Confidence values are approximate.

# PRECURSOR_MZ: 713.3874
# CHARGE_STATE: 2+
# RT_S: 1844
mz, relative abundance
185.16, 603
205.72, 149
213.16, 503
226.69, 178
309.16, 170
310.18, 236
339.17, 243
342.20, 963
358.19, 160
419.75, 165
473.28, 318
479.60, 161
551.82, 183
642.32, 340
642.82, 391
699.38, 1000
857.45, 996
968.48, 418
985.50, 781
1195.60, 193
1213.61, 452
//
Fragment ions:
473.28 → y4
699.38 → y6
857.45 → y8
985.50 → y9
1213.61 → y11
213.16 → b2
342.20 → b3
968.48 → y9-NH3
1195.60 → y11-H2O
185.16 → a2
Suggested sequence: IVEVQGTPEGIQR
Confidence: confident
Molecular formula: C61H104N18O21
Share of listed intensity explained: 72%
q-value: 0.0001

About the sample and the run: The material is from Thermochaetoides thermophila. Recorded for this sample: material: purified mitochondrial complex I. The sample was digested using trypsin. Instrument: Orbitrap Fusion Lumos, HCD.